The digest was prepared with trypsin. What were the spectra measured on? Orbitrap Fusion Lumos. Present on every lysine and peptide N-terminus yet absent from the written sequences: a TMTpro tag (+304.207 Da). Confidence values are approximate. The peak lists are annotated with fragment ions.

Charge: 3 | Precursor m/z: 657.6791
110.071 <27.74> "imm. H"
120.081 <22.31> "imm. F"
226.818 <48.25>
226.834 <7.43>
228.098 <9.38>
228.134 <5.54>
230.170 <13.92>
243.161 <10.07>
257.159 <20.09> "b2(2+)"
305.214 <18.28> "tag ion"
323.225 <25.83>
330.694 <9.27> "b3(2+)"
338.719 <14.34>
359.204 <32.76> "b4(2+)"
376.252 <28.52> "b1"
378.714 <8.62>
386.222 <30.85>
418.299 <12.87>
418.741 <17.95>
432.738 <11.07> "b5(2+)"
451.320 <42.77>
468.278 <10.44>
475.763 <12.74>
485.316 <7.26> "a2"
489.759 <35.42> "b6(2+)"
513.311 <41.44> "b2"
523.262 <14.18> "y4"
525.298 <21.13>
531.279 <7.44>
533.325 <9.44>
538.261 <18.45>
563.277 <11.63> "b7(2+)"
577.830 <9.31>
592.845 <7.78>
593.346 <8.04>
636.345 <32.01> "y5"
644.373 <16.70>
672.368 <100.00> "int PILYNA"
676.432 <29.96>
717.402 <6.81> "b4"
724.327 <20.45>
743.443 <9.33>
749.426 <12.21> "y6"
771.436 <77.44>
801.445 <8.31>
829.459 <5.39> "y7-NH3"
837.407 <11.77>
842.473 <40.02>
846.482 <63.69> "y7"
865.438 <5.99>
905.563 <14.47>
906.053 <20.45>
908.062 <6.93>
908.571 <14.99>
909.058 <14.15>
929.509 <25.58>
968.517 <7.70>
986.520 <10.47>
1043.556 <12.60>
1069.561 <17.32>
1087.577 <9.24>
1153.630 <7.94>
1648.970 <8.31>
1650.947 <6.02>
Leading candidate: AHFGFNM(ox)PILYNAR, 0.99
Modified residues: oxidation on M7 | Mass error: -0.1 ppm | Cleavages seen: 10 of 13 | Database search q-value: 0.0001 | Observed mass: 1970.015 Da | Order taken from the database: Y11-R14